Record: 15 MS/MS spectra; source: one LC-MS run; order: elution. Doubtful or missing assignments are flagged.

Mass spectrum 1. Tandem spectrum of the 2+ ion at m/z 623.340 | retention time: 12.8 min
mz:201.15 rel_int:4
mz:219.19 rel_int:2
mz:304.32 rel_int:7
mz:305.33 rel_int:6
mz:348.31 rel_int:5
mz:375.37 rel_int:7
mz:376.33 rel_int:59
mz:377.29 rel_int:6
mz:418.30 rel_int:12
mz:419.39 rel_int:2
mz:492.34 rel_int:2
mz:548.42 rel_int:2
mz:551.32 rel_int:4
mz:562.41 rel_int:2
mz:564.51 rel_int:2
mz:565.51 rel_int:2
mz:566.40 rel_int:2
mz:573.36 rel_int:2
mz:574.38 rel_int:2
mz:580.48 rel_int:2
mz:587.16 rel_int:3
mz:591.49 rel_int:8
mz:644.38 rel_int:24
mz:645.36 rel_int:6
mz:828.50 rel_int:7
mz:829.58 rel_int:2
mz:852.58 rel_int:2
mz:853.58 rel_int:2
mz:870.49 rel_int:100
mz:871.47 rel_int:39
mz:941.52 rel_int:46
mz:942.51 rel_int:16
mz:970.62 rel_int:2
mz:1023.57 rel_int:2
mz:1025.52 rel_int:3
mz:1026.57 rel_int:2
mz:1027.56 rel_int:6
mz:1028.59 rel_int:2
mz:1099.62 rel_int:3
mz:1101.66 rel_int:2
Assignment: (itraq8)-APEPEAATR (confidence 40%); alternatively anything else (confidence 60%)
Neutral mass: 1244.665 Da
Fragment assignments: y8 870.49; b1 376.33; y8 iso1 871.47; y6 644.38; y4 418.30; b5 828.50; b1 iso1 377.29; y6 iso1 645.36; a1 348.31; y8-H2O 852.58; y4 iso1 419.39; a3 574.38; b5 iso1 829.58; b7 970.62

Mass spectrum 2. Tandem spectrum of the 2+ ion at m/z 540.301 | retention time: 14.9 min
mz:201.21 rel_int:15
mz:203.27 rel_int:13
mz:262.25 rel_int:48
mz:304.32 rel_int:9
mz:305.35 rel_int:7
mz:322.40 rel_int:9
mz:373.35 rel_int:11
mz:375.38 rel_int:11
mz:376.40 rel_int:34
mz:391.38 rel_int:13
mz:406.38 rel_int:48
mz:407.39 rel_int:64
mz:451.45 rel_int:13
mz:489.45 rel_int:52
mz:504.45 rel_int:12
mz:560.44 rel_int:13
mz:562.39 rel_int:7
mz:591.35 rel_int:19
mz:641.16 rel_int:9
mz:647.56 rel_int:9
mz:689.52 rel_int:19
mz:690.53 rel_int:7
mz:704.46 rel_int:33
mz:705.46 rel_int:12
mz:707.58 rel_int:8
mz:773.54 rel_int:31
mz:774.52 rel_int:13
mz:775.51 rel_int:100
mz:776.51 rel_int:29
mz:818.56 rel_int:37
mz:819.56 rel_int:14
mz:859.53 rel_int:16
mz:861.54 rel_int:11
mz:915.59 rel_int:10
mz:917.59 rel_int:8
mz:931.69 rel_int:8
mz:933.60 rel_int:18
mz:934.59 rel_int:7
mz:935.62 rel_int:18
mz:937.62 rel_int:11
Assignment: (itraq8)-ALAEESR (confidence 65%); alternatively anything else (confidence 35%)
Neutral mass: 1078.587 Da
Fragment assignments: b2 489.45; y2 262.25; b5 818.56; b1 376.40; y6 704.46; b4 689.52; y5 591.35; b5 iso1 819.56; b3 560.44; y3 391.38; y6 iso1 705.46; y3-H2O 373.35; b4 iso1 690.53

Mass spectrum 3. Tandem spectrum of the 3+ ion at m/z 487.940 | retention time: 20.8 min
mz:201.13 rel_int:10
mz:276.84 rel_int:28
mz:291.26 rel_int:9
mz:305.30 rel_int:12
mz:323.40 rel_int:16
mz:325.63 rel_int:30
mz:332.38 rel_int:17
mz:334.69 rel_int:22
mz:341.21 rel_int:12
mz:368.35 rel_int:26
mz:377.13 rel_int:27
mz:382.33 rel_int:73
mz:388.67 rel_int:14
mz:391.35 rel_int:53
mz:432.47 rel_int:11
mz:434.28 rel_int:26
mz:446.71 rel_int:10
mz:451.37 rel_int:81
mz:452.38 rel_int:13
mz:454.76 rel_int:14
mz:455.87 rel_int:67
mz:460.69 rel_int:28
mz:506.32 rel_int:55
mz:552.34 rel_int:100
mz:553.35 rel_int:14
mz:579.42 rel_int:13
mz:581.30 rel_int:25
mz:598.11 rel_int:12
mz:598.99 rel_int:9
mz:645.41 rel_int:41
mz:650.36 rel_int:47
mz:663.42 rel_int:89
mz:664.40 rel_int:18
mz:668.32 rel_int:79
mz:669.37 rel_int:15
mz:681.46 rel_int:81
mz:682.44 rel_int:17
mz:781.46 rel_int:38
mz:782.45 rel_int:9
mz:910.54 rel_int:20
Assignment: (itraq8)-EM(ox)SLETK(itraq8) (confidence 95%)
Intensity explained: 74%; Neutral mass: 1460.798 Da; Stretches of unproven order: none
Fragment assignments: y2 552.34; y3-H2O 663.42; y3 681.46; y1 451.37; b3 668.32; b4-H2O 2+ 382.33; b5 2+ 455.87; b6 2+ 506.32; b4 2+ 391.35; b3-H2O 650.36; b4 781.46; y2 2+ 276.84; b1 434.28; b2 581.30; b5 910.54; y3 iso1 682.44; b3 iso1 669.37; y1 iso1 452.38; y3 2+ 341.21; y5-H2O 2+ 432.47; b5-H2O 2+ 446.71; b4 iso1 782.45

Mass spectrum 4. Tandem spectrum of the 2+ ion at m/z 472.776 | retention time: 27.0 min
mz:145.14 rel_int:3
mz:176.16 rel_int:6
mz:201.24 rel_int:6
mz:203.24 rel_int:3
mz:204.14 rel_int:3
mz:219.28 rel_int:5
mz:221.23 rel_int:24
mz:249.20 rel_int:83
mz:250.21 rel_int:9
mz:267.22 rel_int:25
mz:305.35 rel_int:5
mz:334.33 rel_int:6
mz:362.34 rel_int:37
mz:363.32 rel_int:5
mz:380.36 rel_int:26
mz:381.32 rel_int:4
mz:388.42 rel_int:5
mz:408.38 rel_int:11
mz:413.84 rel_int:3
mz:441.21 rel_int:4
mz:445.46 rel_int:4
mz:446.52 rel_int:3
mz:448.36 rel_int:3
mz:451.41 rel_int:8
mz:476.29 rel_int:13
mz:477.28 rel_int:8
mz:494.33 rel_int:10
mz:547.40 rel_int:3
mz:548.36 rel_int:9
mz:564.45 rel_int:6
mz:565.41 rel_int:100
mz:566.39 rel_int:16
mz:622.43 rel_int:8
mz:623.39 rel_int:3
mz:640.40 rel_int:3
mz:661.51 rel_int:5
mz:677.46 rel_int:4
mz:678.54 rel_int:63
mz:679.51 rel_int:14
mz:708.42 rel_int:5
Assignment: none found
Neutral mass: 943.537 Da

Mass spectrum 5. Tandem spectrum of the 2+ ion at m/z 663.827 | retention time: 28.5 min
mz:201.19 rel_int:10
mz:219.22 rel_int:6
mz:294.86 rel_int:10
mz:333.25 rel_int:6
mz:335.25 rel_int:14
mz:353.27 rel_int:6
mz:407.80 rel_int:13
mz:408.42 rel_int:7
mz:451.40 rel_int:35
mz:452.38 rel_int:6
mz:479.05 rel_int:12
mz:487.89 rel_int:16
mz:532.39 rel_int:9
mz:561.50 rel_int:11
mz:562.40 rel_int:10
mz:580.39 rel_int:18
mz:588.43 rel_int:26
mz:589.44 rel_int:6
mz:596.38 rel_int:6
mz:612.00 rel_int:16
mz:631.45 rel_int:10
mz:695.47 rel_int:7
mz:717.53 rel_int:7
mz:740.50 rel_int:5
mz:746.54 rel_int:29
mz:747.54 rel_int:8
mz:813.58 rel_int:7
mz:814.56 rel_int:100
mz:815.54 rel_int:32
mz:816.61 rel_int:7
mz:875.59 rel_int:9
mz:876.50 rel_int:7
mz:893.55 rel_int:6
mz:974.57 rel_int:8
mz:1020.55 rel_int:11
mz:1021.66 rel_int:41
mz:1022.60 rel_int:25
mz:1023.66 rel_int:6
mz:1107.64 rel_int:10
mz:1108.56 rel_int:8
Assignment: unassigned
Neutral mass: 1325.639 Da

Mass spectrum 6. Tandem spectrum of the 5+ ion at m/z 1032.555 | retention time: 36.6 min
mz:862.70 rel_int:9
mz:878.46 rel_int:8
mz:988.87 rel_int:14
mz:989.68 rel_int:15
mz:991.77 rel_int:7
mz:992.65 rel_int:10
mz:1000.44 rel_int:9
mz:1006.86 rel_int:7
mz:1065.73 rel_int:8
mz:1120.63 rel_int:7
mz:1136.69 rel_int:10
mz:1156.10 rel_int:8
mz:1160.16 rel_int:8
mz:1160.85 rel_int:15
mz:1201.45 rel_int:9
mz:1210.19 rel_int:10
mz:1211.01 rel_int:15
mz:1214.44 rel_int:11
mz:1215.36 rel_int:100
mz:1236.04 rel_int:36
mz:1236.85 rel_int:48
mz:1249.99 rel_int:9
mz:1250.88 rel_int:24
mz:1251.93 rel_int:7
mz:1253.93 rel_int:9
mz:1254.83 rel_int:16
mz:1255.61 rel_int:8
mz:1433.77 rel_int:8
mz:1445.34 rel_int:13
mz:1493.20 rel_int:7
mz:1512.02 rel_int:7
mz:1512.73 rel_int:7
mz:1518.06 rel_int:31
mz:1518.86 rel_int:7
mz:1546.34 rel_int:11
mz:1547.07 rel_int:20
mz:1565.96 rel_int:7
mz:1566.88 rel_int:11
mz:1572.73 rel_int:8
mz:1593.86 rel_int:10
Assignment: no peptide assigned
Neutral mass: 5157.739 Da

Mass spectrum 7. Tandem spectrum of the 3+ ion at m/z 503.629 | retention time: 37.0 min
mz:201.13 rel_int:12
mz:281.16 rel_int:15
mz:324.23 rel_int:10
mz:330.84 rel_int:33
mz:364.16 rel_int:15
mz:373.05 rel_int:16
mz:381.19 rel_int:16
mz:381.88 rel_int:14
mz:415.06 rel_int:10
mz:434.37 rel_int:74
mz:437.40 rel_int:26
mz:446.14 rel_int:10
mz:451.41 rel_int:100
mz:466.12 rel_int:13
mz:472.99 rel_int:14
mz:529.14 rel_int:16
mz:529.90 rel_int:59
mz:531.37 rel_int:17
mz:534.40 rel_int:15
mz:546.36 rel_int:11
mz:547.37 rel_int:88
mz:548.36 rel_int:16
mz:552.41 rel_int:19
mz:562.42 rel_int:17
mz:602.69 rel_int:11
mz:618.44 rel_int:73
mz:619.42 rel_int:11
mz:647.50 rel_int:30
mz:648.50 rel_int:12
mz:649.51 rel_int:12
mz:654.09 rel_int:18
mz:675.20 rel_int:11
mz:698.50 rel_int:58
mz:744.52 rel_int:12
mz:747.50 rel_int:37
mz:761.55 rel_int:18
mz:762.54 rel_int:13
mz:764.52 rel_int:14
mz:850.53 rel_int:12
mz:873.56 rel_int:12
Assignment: (itraq8)-M(ox)AAAPQAPK(itraq8) (confidence 45%); alternatively anything else (confidence 55%)
Neutral mass: 1507.865 Da
Fragment assignments: y1 451.41; y1-NH3 434.37; y4 747.50; y2-NH3 531.37; b5 2+ 381.88; b6 2+ 446.14; b4-H2O 2+ 324.23

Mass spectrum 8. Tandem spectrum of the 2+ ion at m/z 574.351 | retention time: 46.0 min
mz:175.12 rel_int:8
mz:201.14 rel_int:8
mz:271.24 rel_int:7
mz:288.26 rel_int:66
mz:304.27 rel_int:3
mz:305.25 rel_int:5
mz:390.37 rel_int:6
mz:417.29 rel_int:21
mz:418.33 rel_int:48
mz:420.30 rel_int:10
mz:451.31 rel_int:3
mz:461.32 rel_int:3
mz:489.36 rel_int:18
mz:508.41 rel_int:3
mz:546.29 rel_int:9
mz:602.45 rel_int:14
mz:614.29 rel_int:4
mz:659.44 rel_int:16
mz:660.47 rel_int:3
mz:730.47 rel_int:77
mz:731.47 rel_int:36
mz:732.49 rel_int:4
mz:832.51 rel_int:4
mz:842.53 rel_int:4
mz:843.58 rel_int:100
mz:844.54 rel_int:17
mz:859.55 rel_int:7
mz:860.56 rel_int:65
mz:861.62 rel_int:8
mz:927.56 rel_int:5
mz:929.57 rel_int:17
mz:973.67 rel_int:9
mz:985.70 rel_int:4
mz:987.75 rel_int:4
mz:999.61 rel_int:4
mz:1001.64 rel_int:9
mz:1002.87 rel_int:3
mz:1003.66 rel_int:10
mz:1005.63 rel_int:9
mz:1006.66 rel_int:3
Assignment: (itraq8)-LALEELR (confidence 75%); alternatively (itraq8)-IAIEEIR (confidence 20%)
Neutral mass: 1146.687 Da
Fragment assignments (best match): y6 730.47; y2 288.26; b5 860.56; b1 418.33; y3 417.29; b2 489.36; y5 659.44; b3 602.45; y4 546.29; b6 973.67; y1 175.12; b5 iso1 861.62; y2-NH3 271.24; a1 390.37; b5-H2O 842.53; a5 832.51; y5 iso1 660.47; a2 461.32

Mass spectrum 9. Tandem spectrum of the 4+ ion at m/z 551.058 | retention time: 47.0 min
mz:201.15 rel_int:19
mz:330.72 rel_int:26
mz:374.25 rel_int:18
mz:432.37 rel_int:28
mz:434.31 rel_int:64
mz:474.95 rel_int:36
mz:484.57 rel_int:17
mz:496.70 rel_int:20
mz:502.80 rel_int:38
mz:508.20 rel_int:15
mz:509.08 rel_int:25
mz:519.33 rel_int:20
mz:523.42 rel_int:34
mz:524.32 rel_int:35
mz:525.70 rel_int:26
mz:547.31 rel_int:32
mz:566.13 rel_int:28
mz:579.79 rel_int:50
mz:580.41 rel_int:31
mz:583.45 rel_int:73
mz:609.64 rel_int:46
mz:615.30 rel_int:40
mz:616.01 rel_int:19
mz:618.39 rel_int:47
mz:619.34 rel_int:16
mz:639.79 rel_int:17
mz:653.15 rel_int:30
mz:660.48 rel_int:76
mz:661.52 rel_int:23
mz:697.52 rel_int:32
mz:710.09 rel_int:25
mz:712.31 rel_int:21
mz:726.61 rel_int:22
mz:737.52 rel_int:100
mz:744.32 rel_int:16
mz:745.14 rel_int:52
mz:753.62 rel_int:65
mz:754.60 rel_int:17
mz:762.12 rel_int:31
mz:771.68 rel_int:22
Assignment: unknown
Neutral mass: 2200.203 Da

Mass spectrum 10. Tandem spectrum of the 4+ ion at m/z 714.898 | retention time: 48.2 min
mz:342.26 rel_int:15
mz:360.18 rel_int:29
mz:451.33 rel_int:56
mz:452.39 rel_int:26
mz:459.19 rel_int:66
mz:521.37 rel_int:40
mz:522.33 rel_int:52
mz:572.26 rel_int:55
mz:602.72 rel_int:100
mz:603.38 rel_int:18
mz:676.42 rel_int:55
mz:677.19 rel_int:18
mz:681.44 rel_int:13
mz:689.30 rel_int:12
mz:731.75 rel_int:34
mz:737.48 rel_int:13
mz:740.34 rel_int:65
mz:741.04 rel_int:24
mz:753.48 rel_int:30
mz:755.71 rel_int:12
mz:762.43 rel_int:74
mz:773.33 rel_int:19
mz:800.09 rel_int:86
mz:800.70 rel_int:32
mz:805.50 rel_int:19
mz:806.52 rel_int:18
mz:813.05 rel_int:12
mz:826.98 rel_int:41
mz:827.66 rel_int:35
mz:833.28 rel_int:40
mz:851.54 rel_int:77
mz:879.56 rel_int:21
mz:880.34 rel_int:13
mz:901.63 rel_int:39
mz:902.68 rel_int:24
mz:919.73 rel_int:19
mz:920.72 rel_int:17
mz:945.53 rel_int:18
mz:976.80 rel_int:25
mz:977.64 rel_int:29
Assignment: (ac)-TSEVIEDEK(itraq8)QFYSK(itraq8)AK(itraq8) (confidence 99%)
Intensity explained: 47%; Neutral mass: 2855.563 Da; Stretches of unproven order: T1-E3, E6-E8, S13-K14
Fragment assignments: y12 3+ 800.09; y11 3+ 762.43; b4 459.19; y1 451.33; b5 572.26; y6 2+ 676.42; y2 522.33; b11 2+ 826.98; y13 3+ 833.28; y4 2+ 521.37; b10 2+ 753.48; b3 360.18; b8 945.53; b9 2+ 689.30

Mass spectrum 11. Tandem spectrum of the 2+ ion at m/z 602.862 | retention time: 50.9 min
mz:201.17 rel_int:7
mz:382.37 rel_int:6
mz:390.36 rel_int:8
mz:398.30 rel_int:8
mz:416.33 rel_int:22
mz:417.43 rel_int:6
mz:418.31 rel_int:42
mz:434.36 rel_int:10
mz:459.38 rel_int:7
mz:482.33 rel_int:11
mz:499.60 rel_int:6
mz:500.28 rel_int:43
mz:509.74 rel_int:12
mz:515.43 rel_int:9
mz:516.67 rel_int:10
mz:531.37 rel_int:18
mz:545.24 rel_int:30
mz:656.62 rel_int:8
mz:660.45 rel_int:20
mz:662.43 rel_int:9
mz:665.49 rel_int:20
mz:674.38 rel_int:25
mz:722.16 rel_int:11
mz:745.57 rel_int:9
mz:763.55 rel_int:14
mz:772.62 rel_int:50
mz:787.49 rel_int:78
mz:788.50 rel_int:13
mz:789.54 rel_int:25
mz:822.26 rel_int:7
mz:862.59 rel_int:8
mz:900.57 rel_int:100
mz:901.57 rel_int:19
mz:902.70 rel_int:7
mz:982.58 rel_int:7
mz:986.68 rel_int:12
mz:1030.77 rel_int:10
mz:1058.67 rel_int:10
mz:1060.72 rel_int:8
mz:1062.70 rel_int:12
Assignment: (itraq8)-LLEELQR (confidence 90%)
Intensity explained: 41%; Neutral mass: 1203.709 Da; Stretches of unproven order: L5-Q6
Fragment assignments: y6 787.49; b1 418.31; y4 545.24; b4 789.54; y5 674.38; y3 416.33; b3 660.45; b2 531.37; y6 iso1 788.50; b6 1030.77; a1 390.36; y3-H2O 398.30; y3 iso1 417.43

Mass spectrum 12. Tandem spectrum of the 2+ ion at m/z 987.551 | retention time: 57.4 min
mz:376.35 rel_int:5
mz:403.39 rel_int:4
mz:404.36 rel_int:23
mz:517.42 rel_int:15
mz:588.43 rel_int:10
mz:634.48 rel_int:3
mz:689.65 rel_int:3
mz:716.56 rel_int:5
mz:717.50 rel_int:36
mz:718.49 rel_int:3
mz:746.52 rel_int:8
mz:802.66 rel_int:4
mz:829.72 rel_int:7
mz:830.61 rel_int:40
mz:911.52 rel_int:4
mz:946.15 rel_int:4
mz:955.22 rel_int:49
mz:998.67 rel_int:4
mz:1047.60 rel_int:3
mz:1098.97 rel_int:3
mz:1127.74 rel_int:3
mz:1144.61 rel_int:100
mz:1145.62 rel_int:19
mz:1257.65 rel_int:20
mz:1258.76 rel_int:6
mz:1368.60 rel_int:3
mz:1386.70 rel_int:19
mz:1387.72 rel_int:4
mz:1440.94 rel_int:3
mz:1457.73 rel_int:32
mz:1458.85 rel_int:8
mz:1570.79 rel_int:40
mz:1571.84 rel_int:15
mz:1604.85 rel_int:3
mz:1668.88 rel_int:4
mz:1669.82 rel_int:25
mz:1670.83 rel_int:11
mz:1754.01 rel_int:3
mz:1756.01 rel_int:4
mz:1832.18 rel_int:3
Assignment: (itraq8)-VLAELPATELVQAC(cam)R (confidence 99%)
Intensity explained: 75%; Neutral mass: 1973.087 Da; Stretches of unproven order: T8-E9, L10-V11, Q12-R15
Fragment assignments: y10 1144.61; y14 1570.79; b5 830.61; b4 717.50; y13 1457.73; b1 404.36; y11 1257.65; y10 iso1 1145.62; y12 1386.70; b2 517.42; y14 iso1 1571.84; b3 588.43; y6 746.52; y13 iso1 1458.85; y11 iso1 1258.76; a1 376.35; b7 998.67; y12 iso1 1387.72; a5 802.66; b11 1440.94; b4 iso1 718.49; y9 1047.60; y12-H2O 1368.60

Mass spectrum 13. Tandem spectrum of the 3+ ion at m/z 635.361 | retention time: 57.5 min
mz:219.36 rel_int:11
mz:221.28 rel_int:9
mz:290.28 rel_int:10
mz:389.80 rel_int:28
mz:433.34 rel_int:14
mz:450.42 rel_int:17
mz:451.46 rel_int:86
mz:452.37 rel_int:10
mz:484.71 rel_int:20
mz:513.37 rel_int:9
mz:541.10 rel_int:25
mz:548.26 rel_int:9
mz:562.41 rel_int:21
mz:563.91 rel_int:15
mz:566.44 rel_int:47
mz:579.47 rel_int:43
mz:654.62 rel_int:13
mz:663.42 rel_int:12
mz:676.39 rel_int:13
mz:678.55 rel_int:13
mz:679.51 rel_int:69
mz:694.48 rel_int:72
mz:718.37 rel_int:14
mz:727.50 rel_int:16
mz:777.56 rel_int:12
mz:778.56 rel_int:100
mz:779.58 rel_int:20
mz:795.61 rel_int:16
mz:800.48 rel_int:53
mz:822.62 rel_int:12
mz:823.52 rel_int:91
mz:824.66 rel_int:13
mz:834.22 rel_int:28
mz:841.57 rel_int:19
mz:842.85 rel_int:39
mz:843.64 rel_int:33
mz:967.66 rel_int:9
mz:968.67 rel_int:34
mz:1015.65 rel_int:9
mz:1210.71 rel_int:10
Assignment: (itraq8)-EQHRLLEDQK(itraq8) (confidence 75%); alternatively anything else (confidence 25%)
Neutral mass: 1903.061 Da
Fragment assignments: y4 823.52; y1 451.46; y3 694.48; y2 579.47; b5 968.67; b2 562.41; b9-H2O 2+ 718.37; y1-H2O 433.34; y4 iso1 824.66; b8-H2O 2+ 654.62; y3-H2O 676.39; b8 2+ 663.42; y2 2+ 290.28; b7 1210.71; y1 iso1 452.37

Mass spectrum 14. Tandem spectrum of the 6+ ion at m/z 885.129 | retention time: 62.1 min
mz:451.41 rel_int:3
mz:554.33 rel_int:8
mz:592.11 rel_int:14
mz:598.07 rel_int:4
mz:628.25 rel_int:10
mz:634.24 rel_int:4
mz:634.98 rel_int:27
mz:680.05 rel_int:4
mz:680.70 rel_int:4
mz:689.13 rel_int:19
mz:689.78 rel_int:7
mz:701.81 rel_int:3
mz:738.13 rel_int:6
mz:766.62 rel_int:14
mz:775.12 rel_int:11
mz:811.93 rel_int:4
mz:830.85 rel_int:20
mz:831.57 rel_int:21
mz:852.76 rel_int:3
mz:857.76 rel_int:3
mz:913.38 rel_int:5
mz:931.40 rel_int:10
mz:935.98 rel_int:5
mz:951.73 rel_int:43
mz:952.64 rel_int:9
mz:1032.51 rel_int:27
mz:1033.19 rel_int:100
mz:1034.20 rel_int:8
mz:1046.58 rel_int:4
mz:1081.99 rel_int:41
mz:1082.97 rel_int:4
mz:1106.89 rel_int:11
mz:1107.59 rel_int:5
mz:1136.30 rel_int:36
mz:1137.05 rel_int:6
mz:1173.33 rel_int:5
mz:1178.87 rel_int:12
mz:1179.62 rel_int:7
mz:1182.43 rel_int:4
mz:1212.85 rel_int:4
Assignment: none found
Neutral mass: 5304.730 Da

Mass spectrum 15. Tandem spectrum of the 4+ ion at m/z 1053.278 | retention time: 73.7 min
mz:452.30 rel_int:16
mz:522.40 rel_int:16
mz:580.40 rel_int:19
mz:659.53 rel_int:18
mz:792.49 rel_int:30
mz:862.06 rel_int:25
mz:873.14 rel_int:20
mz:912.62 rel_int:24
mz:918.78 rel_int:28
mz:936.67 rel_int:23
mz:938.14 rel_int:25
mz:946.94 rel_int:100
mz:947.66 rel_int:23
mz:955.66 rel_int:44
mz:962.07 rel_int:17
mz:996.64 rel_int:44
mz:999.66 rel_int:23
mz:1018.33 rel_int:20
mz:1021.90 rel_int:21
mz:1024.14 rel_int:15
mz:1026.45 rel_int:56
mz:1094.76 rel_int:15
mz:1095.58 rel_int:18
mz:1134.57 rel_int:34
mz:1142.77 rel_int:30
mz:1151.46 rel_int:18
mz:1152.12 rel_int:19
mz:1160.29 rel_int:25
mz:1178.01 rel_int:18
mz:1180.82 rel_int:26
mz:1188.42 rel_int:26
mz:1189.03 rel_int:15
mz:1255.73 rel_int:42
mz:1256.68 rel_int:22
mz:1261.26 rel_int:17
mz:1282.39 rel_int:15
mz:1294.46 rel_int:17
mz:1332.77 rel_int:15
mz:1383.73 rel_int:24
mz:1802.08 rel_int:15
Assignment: no reliable match
Neutral mass: 4209.083 Da

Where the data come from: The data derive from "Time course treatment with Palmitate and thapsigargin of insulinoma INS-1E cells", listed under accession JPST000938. The sample analysed here came from Rattus rattus. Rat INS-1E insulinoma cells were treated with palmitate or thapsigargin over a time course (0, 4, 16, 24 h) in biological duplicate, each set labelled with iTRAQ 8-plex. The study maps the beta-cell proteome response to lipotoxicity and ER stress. Sample conditions: material: INS-1E insulinoma cells; strain: INS-1E. Protein cleavage by trypsin. Peptides were fragmented with CID and the spectra were recorded on LTQ Orbitrap Velos. Expect fragment mass errors of up to 0.5 m/z.